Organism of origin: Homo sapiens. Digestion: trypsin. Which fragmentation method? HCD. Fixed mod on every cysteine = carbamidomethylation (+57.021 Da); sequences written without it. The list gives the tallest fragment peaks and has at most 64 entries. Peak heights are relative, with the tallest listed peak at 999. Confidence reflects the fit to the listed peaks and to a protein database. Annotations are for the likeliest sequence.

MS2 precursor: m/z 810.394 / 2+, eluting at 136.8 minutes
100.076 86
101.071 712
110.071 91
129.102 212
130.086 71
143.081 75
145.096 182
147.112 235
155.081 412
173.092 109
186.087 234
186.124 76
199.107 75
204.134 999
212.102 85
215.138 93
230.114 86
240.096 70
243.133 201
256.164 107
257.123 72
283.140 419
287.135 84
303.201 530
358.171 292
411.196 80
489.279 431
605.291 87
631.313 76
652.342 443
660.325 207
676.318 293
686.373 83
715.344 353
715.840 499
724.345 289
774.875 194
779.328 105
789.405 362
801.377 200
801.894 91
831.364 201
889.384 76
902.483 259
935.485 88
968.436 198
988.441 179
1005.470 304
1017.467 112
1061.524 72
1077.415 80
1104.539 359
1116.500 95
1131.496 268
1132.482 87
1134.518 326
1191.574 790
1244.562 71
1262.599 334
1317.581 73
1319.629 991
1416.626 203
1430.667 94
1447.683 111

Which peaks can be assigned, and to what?
147.112 y1 +K | 204.134 y2 +G | 303.201 y3 +V | 489.279 y4 +W | 652.342 y5 +Y | 789.405 y6 +H | 902.483 y7 +L | 1104.539 y9 +SD | 1191.574 y10 +S | 1262.599 y11 +A | 1319.629 y12 +G | 660.325 y12++ | 1447.683 y13 +Q | 724.345 y13++ | 774.875 y14++ +T | 173.092 b2 +AT | 358.171 b4 +QG | 968.436 b10 | 1131.496 b11 +Y | 1317.581 b12 +W | 1416.626 b13 +V | 129.102 y1-H2O | 130.086 y1-NH3 | 186.124 y2-H2O | 1430.667 y13-NH3 | 715.344 y13-H2O++ | 715.840 y13-NH3++ | 155.081 b2-H2O | 283.140 b3-H2O | 411.196 b5-H2O | 145.096 a2 | 801.377 p-H2O++ | 186.087 int(QG) | 212.102 int(TQ-H2O) | 230.114 int(TQ) | 257.123 int(QGA) | 287.135 int(TQG) | 101.071 imm. Q | 110.071 imm. H

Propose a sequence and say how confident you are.
ATQGASSDLHYWVGK
Match confidence: 99%
Could also be: none in contention

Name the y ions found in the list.
y1, y2, y3, y4, y5, y6, y7, y9, y10, y11, y12, y13 and y14.

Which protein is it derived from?
Villin-like protein (VILL, O15195), residues 52 to 66.